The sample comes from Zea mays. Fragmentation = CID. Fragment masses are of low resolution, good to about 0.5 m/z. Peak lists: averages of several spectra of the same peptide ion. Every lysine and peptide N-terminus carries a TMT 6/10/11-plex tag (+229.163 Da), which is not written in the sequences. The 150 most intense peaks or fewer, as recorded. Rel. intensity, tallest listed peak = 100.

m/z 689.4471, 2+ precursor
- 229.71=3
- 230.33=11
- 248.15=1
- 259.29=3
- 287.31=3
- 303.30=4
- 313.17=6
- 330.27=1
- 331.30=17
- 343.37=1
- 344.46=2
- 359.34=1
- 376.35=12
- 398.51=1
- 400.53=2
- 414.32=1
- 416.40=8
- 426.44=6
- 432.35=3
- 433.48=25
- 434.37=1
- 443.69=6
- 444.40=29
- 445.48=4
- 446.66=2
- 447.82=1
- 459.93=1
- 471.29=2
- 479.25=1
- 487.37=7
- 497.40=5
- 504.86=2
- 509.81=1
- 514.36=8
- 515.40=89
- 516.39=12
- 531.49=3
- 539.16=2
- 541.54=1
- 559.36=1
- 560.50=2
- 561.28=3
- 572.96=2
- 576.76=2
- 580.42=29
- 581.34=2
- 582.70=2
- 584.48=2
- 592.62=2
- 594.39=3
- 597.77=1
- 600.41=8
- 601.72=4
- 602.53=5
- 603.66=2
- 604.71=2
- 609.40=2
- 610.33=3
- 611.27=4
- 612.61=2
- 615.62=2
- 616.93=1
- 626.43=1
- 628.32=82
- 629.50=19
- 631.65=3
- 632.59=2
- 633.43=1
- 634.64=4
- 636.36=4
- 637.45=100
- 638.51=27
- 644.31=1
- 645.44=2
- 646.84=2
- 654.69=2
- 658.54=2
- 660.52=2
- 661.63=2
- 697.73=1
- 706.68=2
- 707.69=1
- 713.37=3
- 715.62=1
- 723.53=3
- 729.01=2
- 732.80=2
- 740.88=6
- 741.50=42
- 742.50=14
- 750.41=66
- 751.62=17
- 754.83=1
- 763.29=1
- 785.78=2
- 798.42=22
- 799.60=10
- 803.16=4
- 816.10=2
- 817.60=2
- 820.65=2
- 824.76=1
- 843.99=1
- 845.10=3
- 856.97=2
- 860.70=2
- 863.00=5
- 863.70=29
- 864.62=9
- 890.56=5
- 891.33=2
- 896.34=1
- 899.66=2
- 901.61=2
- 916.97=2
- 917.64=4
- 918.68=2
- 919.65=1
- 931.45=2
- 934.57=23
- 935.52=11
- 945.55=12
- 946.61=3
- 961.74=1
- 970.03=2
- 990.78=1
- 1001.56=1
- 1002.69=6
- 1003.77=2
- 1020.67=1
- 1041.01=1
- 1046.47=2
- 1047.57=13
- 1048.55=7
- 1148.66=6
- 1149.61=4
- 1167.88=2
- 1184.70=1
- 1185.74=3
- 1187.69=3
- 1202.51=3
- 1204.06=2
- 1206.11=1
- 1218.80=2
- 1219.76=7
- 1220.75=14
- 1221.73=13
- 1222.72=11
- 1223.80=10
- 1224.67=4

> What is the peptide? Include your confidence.
TLAILGFGK
Estimated confidence: 99%
Also possible: none found

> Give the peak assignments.
a1 (303.30), b1 (331.30), y1 (376.35), b2-H2O (426.44), y2 (433.48), y2 isotope (434.37), b2 (444.40), b2 isotope (445.48), a3 (487.37), b3-H2O (497.40), b3 (515.40), b3 isotope (516.39), y3 (580.42), y3 isotope (581.34), a4 (600.41), b4 (628.32), b4 isotope (629.50), y4 (637.45), y4 isotope (638.51), b5-H2O (723.53), b5 (741.50), b5 isotope (742.50), y5 (750.41), b6 (798.42), b6 isotope (799.60), y6 (863.70), y6 isotope (864.62), y7 (934.57), y7 isotope (935.52), b7 (945.55), b7 isotope (946.61), b8 (1002.69), b8 isotope (1003.77), y8 (1047.57), y8 isotope (1048.55)

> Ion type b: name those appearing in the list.
b1, b2, b3, b4, b5, b6, b7 and b8.

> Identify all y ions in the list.
y1, y2, y3, y4, y5, y6, y7 and y8.